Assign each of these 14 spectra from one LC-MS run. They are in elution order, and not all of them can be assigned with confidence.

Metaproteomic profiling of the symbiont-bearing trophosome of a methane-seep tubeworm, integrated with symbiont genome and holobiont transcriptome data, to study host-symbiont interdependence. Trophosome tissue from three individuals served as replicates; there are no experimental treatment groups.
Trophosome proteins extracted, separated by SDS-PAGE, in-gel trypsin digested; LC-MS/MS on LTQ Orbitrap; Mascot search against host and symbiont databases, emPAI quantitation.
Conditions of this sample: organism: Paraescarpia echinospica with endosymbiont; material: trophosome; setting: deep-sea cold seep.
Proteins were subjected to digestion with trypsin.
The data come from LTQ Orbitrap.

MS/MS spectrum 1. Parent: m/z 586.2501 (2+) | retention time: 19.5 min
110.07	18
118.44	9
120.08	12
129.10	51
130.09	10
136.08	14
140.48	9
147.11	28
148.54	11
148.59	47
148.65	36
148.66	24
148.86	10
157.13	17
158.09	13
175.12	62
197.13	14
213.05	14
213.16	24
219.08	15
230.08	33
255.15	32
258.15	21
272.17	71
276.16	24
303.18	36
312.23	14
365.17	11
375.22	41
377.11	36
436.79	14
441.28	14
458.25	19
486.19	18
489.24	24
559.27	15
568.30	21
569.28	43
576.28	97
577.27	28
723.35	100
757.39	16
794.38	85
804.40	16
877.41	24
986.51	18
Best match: DNM(ox)AFSGEQR picked at isotope +1
Confidence: almost certain
Other contenders: none found
Modified residues: oxidation on M3; Residues whose order the peaks leave open: D1-N2, G7-E8
Identified fragments: {"y6": 723.35, "y5": 576.28, "y7": 794.38, "y1": 175.12, "b3": 377.11, "y2": 303.18, "b2": 230.08, "y4": 489.24, "b2-NH3": 213.05, "y1-NH3": 158.09, "immonium F": 120.08}

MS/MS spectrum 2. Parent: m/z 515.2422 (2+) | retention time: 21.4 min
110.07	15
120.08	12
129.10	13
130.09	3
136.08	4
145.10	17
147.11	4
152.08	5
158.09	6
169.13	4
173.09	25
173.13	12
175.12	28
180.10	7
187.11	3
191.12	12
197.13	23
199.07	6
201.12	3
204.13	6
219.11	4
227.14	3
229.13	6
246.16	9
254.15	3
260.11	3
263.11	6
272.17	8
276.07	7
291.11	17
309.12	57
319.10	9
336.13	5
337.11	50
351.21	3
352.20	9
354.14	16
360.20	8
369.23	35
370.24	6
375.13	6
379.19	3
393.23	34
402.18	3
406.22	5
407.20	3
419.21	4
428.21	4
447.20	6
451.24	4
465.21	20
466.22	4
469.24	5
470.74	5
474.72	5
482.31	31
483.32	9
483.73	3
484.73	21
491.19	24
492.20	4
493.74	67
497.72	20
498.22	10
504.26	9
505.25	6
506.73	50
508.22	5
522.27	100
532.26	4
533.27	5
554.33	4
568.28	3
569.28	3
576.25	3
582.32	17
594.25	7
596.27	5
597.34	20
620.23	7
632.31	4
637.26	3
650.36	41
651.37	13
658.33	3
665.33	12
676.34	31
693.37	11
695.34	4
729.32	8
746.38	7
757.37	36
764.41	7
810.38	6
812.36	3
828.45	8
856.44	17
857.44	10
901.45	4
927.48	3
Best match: AFDVTM(ox)NSK picked at isotope +1
Confidence: about even
Other contenders: none found
Identified fragments: {"y1-H2O": 129.10, "immonium F": 120.08, "a2": 191.12, "y7": 810.38, "y5": 596.27, "y1": 147.11, "b2": 219.11, "y6": 695.34, "y1-NH3": 130.09}

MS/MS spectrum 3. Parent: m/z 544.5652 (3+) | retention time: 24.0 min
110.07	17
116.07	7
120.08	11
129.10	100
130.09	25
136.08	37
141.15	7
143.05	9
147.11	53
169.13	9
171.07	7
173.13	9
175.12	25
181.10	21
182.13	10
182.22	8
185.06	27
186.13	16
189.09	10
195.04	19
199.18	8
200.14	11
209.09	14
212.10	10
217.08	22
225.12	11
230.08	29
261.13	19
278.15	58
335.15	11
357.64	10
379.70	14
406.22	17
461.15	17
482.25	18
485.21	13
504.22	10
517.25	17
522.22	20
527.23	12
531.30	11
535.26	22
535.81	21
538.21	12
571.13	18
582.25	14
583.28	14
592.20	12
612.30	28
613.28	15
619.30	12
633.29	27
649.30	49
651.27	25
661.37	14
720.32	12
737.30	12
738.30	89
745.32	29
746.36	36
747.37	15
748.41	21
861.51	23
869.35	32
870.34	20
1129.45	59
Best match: DNSGKPYMSEEDMK picked at isotope +1
Confidence: almost certain
Other contenders: none found
Modified residues: none; Residues whose order the peaks leave open: D1-N2, S3-K5, P6-Y7, E11-D12
Identified fragments: {"y1-H2O": 129.10, "y6": 738.30, "y9": 1129.45, "y2": 278.15, "y1": 147.11, "immonium Y": 136.08, "y7": 869.35, "b2": 230.08, "b7-NH3": 745.32, "y5": 651.27, "y1-NH3": 130.09, "y4": 522.22, "y2-NH3": 261.13, "internal-SEED": 461.15, "b6-NH3": 582.25}

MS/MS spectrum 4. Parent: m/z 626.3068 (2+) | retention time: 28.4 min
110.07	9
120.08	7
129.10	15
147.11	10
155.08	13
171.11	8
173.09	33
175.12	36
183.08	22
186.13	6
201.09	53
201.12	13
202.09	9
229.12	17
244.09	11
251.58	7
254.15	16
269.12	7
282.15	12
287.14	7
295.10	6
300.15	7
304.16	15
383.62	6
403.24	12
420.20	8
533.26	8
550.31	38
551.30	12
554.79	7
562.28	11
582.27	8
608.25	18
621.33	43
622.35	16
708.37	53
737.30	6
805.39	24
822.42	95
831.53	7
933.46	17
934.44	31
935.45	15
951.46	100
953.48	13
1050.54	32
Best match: EAVENSAFVER picked at isotope +1
Confidence: almost certain
Other contenders: none found
Modified residues: none; Residues whose order the peaks leave open: E1-A2
Identified fragments: {"y8": 951.46, "y7": 822.42, "b2": 201.09, "y6": 708.37, "y5": 621.33, "y4": 550.31, "y1": 175.12, "a2": 173.09, "y9": 1050.54, "y8-NH3": 934.44, "y7-NH3": 805.39, "b2-H2O": 183.08, "internal-VE": 229.12, "y8-H2O": 933.46, "y2": 304.16, "internal-VE-CO": 201.12, "y3": 403.24, "b3-H2O": 282.15, "internal-EN": 244.09, "y4-NH3": 533.26, "b3": 300.15, "y2-NH3": 287.14, "immonium F": 120.08}

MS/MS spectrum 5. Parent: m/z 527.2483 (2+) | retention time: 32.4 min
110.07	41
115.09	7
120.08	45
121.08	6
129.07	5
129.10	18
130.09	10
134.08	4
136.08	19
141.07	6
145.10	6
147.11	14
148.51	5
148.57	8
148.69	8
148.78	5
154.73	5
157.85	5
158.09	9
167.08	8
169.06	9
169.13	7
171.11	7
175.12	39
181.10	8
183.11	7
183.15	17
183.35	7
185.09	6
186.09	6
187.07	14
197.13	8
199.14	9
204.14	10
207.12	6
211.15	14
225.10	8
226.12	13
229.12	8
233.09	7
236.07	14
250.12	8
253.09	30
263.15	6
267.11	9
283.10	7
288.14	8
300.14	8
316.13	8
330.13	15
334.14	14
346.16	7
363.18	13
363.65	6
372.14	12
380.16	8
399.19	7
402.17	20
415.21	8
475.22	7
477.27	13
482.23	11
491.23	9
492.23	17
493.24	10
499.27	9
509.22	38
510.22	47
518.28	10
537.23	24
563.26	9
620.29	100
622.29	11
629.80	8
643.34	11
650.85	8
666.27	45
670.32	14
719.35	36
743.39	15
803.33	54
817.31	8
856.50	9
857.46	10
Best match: EGFVGAEGMR picked at isotope +1
Confidence: almost certain
Other contenders: none found
Modified residues: none; Residues whose order the peaks leave open: E1-G2, A6-E7, G8-M9
Identified fragments: {"y6": 620.29, "immonium F": 120.08, "y1": 175.12, "y7": 719.35, "b2": 187.07, "b3": 334.14, "y3": 363.18, "b2-H2O": 169.06, "y5": 563.26, "y1-NH3": 158.09, "b3-H2O": 316.13, "immonium F iso1": 121.08}

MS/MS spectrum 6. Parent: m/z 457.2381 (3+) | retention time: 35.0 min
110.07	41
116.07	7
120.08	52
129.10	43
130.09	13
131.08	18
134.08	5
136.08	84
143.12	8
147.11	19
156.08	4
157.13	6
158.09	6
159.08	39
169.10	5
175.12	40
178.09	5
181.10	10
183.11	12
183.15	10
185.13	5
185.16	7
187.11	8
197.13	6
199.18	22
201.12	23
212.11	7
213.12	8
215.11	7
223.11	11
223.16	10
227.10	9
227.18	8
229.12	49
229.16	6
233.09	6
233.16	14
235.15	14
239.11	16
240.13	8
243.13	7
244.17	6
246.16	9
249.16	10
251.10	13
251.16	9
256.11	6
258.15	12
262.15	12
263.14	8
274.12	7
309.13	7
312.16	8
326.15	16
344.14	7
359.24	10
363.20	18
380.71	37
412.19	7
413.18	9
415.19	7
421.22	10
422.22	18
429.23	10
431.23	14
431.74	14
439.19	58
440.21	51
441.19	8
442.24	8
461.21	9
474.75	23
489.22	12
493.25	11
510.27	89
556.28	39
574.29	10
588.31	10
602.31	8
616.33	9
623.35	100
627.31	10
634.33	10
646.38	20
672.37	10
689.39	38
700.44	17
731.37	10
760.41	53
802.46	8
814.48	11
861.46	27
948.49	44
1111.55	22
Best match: TGVYSTHLFTSR picked at isotope +1
Confidence: almost certain
Other contenders: none found
Modified residues: none; Residues whose order the peaks leave open: none
Identified fragments: {"y5": 623.35, "y4": 510.27, "immonium Y": 136.08, "y6": 760.41, "immonium F": 120.08, "y8": 948.49, "immonium H": 110.07, "y1": 175.12, "b2": 159.08, "y9(2+)": 556.28, "y6(2+)": 380.71, "y7": 861.46, "y8(2+)": 474.75, "y9": 1111.55, "y3": 363.20, "a2": 131.08, "internal-STH": 326.15, "internal-TH": 239.11, "internal-VY-CO": 235.15, "y7(2+)": 431.23, "b3": 258.15, "y2": 262.15, "y11(2+)": 634.33, "internal-VY": 263.14, "b3-H2O": 240.13, "y1-NH3": 158.09}

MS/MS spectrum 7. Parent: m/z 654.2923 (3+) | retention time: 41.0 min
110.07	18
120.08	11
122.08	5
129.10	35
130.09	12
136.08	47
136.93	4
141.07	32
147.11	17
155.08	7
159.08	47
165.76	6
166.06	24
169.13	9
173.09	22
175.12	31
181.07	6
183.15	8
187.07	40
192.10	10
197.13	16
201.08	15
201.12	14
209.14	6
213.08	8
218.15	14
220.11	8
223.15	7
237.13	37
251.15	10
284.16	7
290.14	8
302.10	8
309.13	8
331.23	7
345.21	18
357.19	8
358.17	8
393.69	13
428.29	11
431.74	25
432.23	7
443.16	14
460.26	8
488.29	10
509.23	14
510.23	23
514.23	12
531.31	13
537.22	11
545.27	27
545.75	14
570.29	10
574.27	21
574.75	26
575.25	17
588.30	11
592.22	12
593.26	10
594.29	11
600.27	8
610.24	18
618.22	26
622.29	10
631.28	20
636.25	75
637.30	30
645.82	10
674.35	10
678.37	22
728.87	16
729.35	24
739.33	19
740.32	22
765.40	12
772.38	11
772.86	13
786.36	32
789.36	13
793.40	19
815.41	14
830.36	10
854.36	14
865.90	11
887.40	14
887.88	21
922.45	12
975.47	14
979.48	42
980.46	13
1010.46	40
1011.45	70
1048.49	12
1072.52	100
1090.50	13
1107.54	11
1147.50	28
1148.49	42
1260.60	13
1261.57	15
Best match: GEDDSPVLHGVDTEGYN(deam)R
Confidence: almost certain
Other contenders: none found
Modified residues: deamidation on N17; Precursor error: +5.3 ppm; Residues whose order the peaks leave open: G1-E2, P6-V7, G10-D12, T13-E14, G15-Y16
Identified fragments: {"y9": 1011.45, "a2": 159.08, "immonium Y": 136.08, "y10": 1148.49, "b2": 187.07, "y1": 175.12, "y10(2+)": 574.75, "y13(2+)": 729.35, "y4": 510.23, "y6": 740.32, "y16(2+)": 887.88, "y11(2+)": 631.28, "immonium H": 110.07, "y11": 1261.57, "y14(2+)": 772.86, "y11-H2O(2+)": 622.29, "y2": 290.14, "b3": 302.10}

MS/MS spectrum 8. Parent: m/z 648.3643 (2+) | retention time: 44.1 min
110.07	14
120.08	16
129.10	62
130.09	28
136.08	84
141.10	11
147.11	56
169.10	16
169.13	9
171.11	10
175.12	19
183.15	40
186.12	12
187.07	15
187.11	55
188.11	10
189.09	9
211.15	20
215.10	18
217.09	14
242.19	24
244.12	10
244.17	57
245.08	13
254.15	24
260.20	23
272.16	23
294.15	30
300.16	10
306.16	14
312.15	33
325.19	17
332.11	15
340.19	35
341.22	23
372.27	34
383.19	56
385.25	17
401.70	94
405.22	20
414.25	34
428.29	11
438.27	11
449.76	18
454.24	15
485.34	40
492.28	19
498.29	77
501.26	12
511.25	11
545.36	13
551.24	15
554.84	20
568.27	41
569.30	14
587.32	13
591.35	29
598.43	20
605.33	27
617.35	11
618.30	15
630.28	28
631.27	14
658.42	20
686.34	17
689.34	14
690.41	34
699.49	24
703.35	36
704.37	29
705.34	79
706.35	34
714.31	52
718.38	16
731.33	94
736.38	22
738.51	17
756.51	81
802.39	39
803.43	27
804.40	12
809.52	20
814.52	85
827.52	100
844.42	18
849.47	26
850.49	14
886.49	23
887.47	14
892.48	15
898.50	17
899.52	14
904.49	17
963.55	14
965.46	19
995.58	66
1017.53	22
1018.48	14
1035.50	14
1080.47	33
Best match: ADLPAHVVTMLK picked at isotope +1
Confidence: almost certain
Other contenders: none found
Modified residues: none; Residues whose order the peaks leave open: A1-D2
Identified fragments: {"y9(2+)": 498.29, "y9": 995.58, "y1-H2O": 129.10, "y1": 147.11, "y7(2+)": 414.25, "y6": 690.41, "b6-H2O(2+)": 294.15, "y5": 591.35, "b7": 704.37, "y1-NH3": 130.09, "b8": 803.43, "y2-H2O": 242.19, "y2": 260.20, "a3": 272.16, "b9-H2O": 886.49, "b10-H2O": 1017.53, "internal-PAHV": 405.22, "y10(2+)": 554.84, "y4": 492.28, "y8(2+)": 449.76, "y8": 898.50, "b9": 904.49, "b2": 187.07, "immonium H": 110.07, "b3": 300.16}

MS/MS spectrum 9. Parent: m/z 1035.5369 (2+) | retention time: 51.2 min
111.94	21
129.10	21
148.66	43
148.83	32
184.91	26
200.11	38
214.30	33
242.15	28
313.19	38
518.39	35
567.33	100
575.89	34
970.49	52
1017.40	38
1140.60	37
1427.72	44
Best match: QAIQNSGMVGLGGAAFPSHVK picked at isotope +1
Confidence: highly likely
Other contenders: none found
Modified residues: none; Residues whose order the peaks leave open: Q1-A2, Q4-S6, G7-V9, G10-F16, P17-K21
Identified fragments: {"y5": 567.33, "y15": 1427.72, "b3": 313.19, "b2": 200.11, "y12": 1140.60, "y1-H2O": 129.10}

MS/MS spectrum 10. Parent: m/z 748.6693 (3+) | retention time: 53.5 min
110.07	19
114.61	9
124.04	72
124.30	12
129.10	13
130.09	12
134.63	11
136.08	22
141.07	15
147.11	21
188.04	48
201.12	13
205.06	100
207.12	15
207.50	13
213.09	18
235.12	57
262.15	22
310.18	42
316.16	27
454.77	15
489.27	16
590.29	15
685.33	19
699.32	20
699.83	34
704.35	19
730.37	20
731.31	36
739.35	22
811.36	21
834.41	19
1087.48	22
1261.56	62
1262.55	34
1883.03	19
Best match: GM(ox)LSDLDPHSSYLNEEEYK picked at isotope +1
Confidence: highly likely
Other contenders: none found
Modified residues: oxidation on M2; Residues whose order the peaks leave open: G1-M2, L3-H9, Y12-L13, N14-E17
Identified fragments: {"b2": 205.06, "y10": 1261.56, "y2": 310.18, "y8": 1087.48, "immonium Y": 136.08, "y6": 811.36, "y1": 147.11, "immonium H": 110.07, "internal-PHSSYL": 685.33, "b2-CH4SO": 141.07, "y1-NH3": 130.09}

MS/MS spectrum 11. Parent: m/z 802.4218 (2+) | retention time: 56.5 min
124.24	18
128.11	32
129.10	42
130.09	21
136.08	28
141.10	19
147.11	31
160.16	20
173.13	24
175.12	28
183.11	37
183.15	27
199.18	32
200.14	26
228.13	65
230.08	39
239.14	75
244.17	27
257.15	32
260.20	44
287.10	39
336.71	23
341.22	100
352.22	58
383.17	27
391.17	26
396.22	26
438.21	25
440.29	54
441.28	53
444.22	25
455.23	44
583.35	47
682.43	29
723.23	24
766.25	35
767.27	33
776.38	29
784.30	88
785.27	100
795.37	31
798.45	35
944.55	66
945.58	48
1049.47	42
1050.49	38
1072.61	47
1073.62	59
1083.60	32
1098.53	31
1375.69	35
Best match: LNDGMGAYVVHSVIK picked at isotope +1
Confidence: almost certain
Other contenders: none found
Modified residues: none; Residues whose order the peaks leave open: L1-N2, D3-M5, G6-A7, Y8-V9, H11-V13
Identified fragments: {"y8": 944.55, "b2": 228.13, "y10": 1072.61, "y5": 583.35, "y2": 260.20, "y1-H2O": 129.10, "y13": 1375.69, "y1": 147.11, "y6": 682.43, "immonium Y": 136.08, "a2": 200.14, "y1-NH3": 130.09}

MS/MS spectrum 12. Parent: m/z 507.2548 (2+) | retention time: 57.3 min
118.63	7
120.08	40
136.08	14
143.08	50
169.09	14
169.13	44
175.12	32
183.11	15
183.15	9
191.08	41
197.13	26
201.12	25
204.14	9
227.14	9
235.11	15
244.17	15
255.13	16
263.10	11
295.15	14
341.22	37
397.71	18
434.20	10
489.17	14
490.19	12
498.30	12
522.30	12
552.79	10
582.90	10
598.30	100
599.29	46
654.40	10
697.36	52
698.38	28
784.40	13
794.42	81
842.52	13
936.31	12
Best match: SMPVFFER picked at isotope +1
Confidence: almost certain
Other contenders: none found
Modified residues: none; Residues whose order the peaks leave open: S1-M2, P3-V4, F5-E7
Identified fragments: {"y4": 598.30, "y6": 794.42, "internal-PV-CO": 169.13, "a2": 191.08, "immonium F": 120.08, "y1": 175.12, "internal-PV": 197.13, "y6(2+)": 397.71, "y3-NH3": 434.20}

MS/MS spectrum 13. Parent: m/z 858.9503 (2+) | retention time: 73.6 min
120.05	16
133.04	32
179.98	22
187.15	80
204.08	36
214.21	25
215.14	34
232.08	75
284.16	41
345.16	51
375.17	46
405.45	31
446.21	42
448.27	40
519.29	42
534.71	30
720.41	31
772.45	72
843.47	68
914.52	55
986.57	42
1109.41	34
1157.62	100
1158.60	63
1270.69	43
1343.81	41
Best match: TIC(cam)ALGDAAAGPVAGMLK picked at isotope +1
Confidence: almost certain
Other contenders: none found
Modified residues: carbamidomethylation on C3; Residues whose order the peaks leave open: T1-I2, G6-A8, G11-V13, G15-K18
Identified fragments: {"y13": 1157.62, "a2": 187.15, "internal-C(cam)A": 232.08, "y8": 772.45, "y9": 843.47, "y10": 914.52, "internal-IC(cam)A": 345.16, "b3": 375.17, "y14": 1270.69, "b4": 446.21, "y5": 519.29, "y4": 448.27, "internal-C(cam)A-CO": 204.08, "b2": 215.14}

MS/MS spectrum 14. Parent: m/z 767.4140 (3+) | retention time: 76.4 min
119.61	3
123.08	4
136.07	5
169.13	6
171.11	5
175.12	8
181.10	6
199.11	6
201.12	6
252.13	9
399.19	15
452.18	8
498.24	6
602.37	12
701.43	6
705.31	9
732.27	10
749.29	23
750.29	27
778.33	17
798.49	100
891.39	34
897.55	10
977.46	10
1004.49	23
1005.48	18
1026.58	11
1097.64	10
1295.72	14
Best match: GEHQYYLIPTAEVPVTNLVR picked at isotope +1
Confidence: almost certain
Other contenders: none found
Modified residues: none; Residues whose order the peaks leave open: G1-Q4, P9-T10, T16-V19
Identified fragments: {"y7": 798.49, "b7": 891.39, "b8": 1004.49, "b6": 778.33, "y12": 1295.72, "y5": 602.37, "y9": 1026.58, "y8": 897.55, "y10": 1097.64, "y1": 175.12, "b4": 452.18, "internal-PT-H2O": 181.10, "internal-VT": 201.12, "y6": 701.43, "internal-PT": 199.11, "internal-PT-CO": 171.11, "immonium Y": 136.07}